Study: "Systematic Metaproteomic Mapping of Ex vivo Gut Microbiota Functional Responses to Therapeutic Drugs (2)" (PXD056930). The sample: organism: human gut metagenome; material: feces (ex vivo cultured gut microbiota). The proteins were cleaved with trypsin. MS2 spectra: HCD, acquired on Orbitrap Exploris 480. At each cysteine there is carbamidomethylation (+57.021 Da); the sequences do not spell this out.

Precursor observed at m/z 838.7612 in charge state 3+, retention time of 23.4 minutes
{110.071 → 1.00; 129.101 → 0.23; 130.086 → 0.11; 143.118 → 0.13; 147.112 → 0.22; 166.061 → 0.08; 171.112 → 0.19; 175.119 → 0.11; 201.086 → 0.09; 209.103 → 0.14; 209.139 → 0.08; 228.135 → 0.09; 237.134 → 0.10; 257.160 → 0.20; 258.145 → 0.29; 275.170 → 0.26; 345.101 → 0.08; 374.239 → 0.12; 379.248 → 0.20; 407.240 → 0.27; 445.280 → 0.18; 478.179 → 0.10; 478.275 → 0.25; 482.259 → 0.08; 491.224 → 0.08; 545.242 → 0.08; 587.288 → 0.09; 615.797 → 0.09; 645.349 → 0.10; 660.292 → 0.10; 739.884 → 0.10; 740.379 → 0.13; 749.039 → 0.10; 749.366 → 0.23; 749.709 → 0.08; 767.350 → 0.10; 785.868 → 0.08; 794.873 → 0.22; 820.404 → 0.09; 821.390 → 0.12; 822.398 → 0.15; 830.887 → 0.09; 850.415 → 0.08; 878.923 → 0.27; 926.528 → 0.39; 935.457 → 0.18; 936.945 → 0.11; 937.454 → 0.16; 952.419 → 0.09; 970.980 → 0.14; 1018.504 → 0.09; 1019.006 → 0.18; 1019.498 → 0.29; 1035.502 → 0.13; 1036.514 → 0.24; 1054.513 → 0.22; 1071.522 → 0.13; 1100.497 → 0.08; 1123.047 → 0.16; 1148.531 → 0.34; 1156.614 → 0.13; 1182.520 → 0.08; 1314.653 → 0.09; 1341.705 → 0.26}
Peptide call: GIVHAGSGNGSVHGQTEPALAEAVQK (almost certain)
Modified residues: none
Chemical formula: C106H172N34O37
Mass error: -0.2 ppm
Cleavages seen: 18 of 25
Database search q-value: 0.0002
Residues whose order the peaks leave open: G1-I2, G6-G10, T16-E17, P18-A19
Fragment annotation:
{110.071 → 1.00 immonium H; 129.101 → 0.23 y1-18; 130.086 → 0.11 y1-17; 143.118 → 0.13 a2; 147.112 → 0.22 y1; 166.061 → 0.08 none; 171.112 → 0.19 b2; 175.119 → 0.11 none; 201.086 → 0.09 int AE; 209.103 → 0.14 int HA; 209.139 → 0.08 int VH-28; 228.135 → 0.09 int VQ; 237.134 → 0.10 int VH; 257.160 → 0.20 y2-18; 258.145 → 0.29 y2-17; 275.170 → 0.26 y2; 345.101 → 0.08 none; 374.239 → 0.12 y3; 379.248 → 0.20 none; 407.240 → 0.27 b4; 445.280 → 0.18 y4; 478.179 → 0.10 none; 478.275 → 0.25 b5; 482.259 → 0.08 int PALAE; 491.224 → 0.08 none; 545.242 → 0.08 none; 587.288 → 0.09 b13(2+); 615.797 → 0.09 b14(2+); 645.349 → 0.10 y6; 660.292 → 0.10 none; 739.884 → 0.10 y14(2+); 740.379 → 0.13 none; 749.039 → 0.10 y23(3+); 749.366 → 0.23 none; 749.709 → 0.08 none; 767.350 → 0.10 none; 785.868 → 0.08 b17-18(2+); 794.873 → 0.22 b17(2+); 820.404 → 0.09 none; 821.390 → 0.12 none; 822.398 → 0.15 none; 830.887 → 0.09 none; 850.415 → 0.08 b10; 878.923 → 0.27 b19(2+); 926.528 → 0.39 y9; 935.457 → 0.18 b20(2+); 936.945 → 0.11 none; 937.454 → 0.16 b11; 952.419 → 0.09 none; 970.980 → 0.14 b21(2+); 1018.504 → 0.09 b12-18; 1019.006 → 0.18 y21(2+); 1019.498 → 0.29 b12-17; 1035.502 → 0.13 b22(2+); 1036.514 → 0.24 b12; 1054.513 → 0.22 y22(2+); 1071.522 → 0.13 none; 1100.497 → 0.08 none; 1123.047 → 0.16 y23(2+); 1148.531 → 0.34 none; 1156.614 → 0.13 y11; 1182.520 → 0.08 none; 1314.653 → 0.09 none; 1341.705 → 0.26 y13}